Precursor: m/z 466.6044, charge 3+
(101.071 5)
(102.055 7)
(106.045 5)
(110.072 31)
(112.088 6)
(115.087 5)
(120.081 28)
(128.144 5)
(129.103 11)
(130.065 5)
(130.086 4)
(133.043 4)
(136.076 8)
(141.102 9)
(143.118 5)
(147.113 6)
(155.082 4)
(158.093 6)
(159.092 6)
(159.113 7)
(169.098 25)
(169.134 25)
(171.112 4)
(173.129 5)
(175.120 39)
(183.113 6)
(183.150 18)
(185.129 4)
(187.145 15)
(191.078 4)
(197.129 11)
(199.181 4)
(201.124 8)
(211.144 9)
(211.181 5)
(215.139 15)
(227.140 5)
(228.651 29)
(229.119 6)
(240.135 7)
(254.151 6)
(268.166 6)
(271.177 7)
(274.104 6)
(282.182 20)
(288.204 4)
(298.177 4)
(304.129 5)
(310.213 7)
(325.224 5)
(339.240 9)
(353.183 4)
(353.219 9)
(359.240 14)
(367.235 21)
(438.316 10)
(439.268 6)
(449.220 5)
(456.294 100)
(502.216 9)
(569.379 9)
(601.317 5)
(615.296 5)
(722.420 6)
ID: ITLTGDLDIPALR
How sure: 0.99
Could also be: n/a
Molecular formula: C62H108N16O20
Theoretical neutral mass: 1396.7926 Da
Mass error: -0.9 ppm
Backbone bonds with an ion: 7 of 12
Measured neutral mass: 1396.791 Da
Order not shown by the fragments: I1-T2, L3-D6, L7-D8
Peaks accounted for: 175.120 = y1+ | 288.204 = y2+ | 359.240 = y3+ | 456.294 = y4+ | 228.651 = y4++ | 569.379 = y5+ | 215.139 = b2+ | 601.317 = b6+ | 158.093 = y1-NH3+ | 271.177 = y2-NH3+ | 439.268 = y4-NH3+ | 197.129 = b2-H2O+ | 310.213 = b3-H2O+ | 187.145 = a2+ | 274.104 = int. TGD | 282.182 = int. IPA | 112.088 = imm(R-NH3)

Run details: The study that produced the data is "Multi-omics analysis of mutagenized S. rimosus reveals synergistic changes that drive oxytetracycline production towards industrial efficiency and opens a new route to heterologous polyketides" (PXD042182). The sample analysed here came from Streptomyces rimosus subsp. rimosus. Sample details: material: cells. Peptides were produced with trypsin as the protease. MS instrument: Q Exactive HF. Fragment peaks have been charge-reduced to 1+ wherever their charge could be determined.